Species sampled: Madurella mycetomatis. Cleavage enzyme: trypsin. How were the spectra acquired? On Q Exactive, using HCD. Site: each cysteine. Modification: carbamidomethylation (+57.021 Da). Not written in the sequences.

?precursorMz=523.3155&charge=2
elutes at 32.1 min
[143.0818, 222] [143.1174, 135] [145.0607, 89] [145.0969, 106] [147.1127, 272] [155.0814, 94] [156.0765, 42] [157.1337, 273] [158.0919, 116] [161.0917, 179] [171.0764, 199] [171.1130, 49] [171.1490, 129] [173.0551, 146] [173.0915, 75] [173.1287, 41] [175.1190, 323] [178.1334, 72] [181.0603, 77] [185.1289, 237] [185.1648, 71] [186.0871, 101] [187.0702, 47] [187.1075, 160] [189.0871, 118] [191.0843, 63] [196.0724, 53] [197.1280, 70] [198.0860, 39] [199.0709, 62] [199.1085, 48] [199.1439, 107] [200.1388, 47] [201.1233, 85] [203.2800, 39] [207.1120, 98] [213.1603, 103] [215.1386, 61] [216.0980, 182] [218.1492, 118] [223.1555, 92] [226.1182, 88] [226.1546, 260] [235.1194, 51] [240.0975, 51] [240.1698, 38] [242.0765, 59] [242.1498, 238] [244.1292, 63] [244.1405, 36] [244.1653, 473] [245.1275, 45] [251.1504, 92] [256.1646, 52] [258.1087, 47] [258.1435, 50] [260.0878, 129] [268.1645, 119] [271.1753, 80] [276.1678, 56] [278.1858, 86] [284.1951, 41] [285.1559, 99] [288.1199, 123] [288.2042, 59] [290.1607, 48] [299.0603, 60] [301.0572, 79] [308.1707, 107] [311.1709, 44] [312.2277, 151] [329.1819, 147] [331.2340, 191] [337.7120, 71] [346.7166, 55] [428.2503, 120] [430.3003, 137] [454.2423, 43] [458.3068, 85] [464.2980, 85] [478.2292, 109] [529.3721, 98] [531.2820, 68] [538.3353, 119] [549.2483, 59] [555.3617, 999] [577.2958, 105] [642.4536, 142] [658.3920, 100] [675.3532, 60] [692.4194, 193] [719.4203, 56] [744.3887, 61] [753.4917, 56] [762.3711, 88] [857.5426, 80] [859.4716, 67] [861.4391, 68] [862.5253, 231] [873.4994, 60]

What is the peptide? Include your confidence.
STSQLVVLAK
Match probability: 99%

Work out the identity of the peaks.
[(147.1127, "y1"), (161.0917, "a2"), (171.0764, "b2-H2O"), (189.0871, "b2"), (200.1388, "y2-H2O"), (201.1233, "y2-NH3"), (218.1492, "y2"), (258.1087, "b3-H2O"), (331.2340, "y3"), (430.3003, "y4"), (529.3721, "y5"), (642.4536, "y6"), (753.4917, "y7-NH3"), (857.5426, "y8")]